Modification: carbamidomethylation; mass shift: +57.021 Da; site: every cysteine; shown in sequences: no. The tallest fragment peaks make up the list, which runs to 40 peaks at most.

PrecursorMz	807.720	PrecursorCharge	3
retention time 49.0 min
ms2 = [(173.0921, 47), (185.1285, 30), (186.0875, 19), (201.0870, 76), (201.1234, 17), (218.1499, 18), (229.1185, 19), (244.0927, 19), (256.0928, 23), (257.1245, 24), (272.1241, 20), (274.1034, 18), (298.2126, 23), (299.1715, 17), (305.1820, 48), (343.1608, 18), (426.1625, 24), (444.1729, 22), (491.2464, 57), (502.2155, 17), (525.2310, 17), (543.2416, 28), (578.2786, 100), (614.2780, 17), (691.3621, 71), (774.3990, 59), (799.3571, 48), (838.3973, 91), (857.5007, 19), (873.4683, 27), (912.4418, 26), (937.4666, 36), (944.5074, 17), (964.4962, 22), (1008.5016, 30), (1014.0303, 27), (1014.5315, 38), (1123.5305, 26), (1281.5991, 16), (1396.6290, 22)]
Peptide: AEAGDVANAILDGTDAVM[Oxidation]LSGESAK 99%
Bond coverage: 18 of 24
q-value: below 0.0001
Protein: Pyruvate kinase (pykF, B6EM22)
Position in protein: 293-317
Organism: Aliivibrio salmonicida
Residues whose order the peaks leave open: A1-E2, G4-D5, N8-A9, G13-T14, G21-E22, A24-K25
Ion assignments: {"173.0921": "a2", "185.1285": "int AI", "186.0875": "int AN", "201.0870": "b2", "201.1234": "y2-17", "218.1499": "y2", "229.1185": "int LD", "244.0927": "int AGD", "256.0928": "int DGT-18", "257.1245": "int ANA", "272.1241": "b3", "274.1034": "int DGT", "298.2126": "int AIL", "299.1715": "int NAI", "305.1820": "y3", "343.1608": "int AGDV", "426.1625": "b5-18", "444.1729": "b5", "491.2464": "y5", "525.2310": "b6-18", "543.2416": "b6", "578.2786": "y6", "614.2780": "b7", "691.3621": "y7", "774.3990": "y8-64", "799.3571": "b9", "838.3973": "y8", "873.4683": "y9-64", "912.4418": "b10", "937.4666": "y9", "944.5074": "y10-64", "1008.5016": "y10", "1123.5305": "y11", "1281.5991": "y13", "1396.6290": "y14"}

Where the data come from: Organism: Aliivibrio salmonicida LFI1238. Sample details: strain: LFI1238; medium: minimal medium with 1% beta-chitin as sole carbon source; time: mid-exponential phase. The protease here was trypsin. Spectra were acquired by HCD fragmentation; the instrument was Q Exactive.